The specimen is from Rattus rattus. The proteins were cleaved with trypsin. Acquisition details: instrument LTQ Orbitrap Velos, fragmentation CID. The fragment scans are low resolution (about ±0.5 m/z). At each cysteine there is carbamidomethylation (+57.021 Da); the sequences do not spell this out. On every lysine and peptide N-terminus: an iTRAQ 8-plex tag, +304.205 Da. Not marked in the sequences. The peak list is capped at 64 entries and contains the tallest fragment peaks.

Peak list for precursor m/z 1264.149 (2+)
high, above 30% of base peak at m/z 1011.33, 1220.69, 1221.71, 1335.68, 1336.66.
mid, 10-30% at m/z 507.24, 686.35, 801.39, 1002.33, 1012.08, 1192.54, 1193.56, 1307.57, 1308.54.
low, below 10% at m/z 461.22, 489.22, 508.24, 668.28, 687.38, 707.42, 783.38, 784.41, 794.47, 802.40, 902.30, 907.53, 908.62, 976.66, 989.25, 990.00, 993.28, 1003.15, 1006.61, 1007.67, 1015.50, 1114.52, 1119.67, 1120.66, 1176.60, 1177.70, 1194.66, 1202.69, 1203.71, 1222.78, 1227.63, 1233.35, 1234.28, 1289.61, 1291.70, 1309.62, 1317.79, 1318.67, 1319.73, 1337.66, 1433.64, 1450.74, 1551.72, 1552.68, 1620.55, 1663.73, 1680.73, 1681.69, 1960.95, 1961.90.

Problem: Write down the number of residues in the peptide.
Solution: 20 residues in total.

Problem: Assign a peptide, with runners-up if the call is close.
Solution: {"SDPSRETDDTLVLSFVGQTR": "secure, 99%"}

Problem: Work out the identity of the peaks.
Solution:
461.22: y4
489.22: b2-H2O
507.24: b2
508.24: b2+i
668.28: y12^2
707.42: y6
794.47: y7
907.53: y8
908.62: y8+i
1006.61: y9
1007.67: y9+i
1011.33: y18^2
1119.67: y10
1192.54: b8
1193.56: b8+i
1202.69: y11-H2O
1203.71: y11-NH3
1220.69: y11
1221.71: y11+i
1289.61: b9-H2O
1307.57: b9
1308.54: b9+i
1317.79: y12-H2O
1318.67: y12-NH3
1319.73: y12-NH3+i
1335.68: y12
1336.66: y12+i
1433.64: y13-NH3
1450.74: y13
1551.72: y14
1552.68: y14+i
1663.73: y15-NH3
1680.73: y15
1681.69: y15+i